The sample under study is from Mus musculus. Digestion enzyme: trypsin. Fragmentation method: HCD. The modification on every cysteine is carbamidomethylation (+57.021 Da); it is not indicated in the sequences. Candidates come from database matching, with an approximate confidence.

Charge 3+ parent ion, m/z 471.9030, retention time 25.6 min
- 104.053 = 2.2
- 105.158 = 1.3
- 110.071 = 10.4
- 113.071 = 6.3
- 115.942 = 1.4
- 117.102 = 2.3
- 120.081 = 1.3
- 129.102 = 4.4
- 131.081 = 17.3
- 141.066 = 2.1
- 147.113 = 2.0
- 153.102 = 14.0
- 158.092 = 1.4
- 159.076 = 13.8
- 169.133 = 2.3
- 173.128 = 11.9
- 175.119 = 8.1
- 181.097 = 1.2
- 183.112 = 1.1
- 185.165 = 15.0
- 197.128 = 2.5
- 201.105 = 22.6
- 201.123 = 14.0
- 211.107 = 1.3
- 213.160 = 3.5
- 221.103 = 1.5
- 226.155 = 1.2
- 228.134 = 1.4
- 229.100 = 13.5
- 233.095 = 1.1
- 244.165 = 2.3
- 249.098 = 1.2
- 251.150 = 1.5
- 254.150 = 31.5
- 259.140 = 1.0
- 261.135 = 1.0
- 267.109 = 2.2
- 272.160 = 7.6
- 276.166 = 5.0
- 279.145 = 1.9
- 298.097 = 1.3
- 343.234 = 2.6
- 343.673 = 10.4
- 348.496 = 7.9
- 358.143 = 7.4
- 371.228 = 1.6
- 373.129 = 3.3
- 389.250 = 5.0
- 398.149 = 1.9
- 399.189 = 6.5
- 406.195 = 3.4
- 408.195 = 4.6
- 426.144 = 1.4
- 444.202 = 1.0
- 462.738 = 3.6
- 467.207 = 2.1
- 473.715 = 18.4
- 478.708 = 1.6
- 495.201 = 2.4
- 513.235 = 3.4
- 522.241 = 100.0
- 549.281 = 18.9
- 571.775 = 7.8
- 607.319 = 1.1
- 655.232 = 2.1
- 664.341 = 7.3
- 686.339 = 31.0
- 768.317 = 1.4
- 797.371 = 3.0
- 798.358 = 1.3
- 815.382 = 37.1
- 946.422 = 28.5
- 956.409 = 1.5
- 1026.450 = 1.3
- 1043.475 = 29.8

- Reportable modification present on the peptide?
  Modifications to report: none.

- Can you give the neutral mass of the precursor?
  Mass (neutral) 1412.687 Da, computed as (m/z − 1.00728) × 3.

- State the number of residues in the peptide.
  The peptide has 12 residues.

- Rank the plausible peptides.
  ASLVPMEHCITR (secure, 99%)

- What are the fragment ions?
  - 104.05: M immonium
- 110.07: H immonium
- 131.08: a2
- 141.07: b2-H2O
- 158.09: y1-NH3
- 159.08: b2
- 169.13: int. VP-CO
- 173.13: int. SL-CO
- 175.12: y1
- 183.11: int. SL-H2O
- 185.17: int. LV-CO
- 197.13: int. VP
- 201.11: int. PM-CO
- 201.12: int. SL
- 213.16: int. LV
- 229.10: int. PM
- 244.17: a3
- 249.10: int. EH-H2O
- 254.15: b3-H2O
- 259.14: y2-NH3
- 267.11: int. EH
- 272.16: b3
- 276.17: y2
- 298.10: int. HC
- 343.23: a4
- 343.67: y5^2
- 358.14: int. PME
- 371.23: b4
- 389.25: y3
- 398.15: int. MEH
- 399.19: y6-H2O^2
- 408.20: y6^2
- 473.72: y7^2
- 495.20: int. PMEH
- 513.24: b9^2
- 522.24: y8^2
- 549.28: y4
- 571.78: y9^2
- 655.23: int. PMEHC
- 686.34: y5
- 768.32: int. PMEHCI
- 797.37: y6-H2O
- 798.36: y6-NH3
- 815.38: y6
- 946.42: y7
- 1026.45: y8-NH3
- 1043.48: y8

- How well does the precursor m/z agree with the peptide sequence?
  The m/z should be 471.9041 in theory, so the error is -2.3 ppm.

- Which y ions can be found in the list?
  y1, y2, y3, y4, y5, y6, y7, y8 and y9.

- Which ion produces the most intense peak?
  m/z: 522.241 | Ion: y8^2 | Description: the last 8 residues (PMEHCITR), charge 2+

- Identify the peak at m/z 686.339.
  m/z: 686.339 | Ion: y5 | Description: the last 5 residues (HCITR), charge 1+